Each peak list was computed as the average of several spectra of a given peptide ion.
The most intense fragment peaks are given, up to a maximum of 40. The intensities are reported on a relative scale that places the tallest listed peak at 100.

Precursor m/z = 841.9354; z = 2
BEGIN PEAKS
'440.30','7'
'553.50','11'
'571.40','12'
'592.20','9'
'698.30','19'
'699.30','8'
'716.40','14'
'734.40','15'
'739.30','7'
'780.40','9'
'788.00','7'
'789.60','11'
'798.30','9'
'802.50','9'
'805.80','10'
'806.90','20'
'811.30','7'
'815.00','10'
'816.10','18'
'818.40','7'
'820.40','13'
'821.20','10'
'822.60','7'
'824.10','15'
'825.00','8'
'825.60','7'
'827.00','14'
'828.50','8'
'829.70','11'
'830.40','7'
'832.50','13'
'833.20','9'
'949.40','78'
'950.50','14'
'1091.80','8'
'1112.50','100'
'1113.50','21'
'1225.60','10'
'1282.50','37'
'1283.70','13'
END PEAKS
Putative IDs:
  SSIIGIYPLFSDNEK (confidence 0.99)
Calculated mass: 1681.8563 Da
Share of listed intensity explained: 60%
Source protein: Uncharacterized J domain-containing protein C63.03 (SPCC63.03, Q9Y7T0)
Position in protein: 564-578
Organism: Schizosaccharomyces pombe
What each peak is:
1112.50: y9
949.40: y8
1282.50: y11
1113.50: y9 M+1
698.30: y12^2
734.40: b7
716.40: b7-H2O
950.50: y8 M+1
1283.70: y11 M+1
571.40: b6
1225.60: y10
592.20: y5
798.30: y14^2
833.20: precursor-H2O^2
440.30: b5-H2O
739.30: y6

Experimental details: Organism of origin: Schizosaccharomyces pombe. The technique used to fragment the peptides was CID. Fragment tolerance: 0.5 m/z.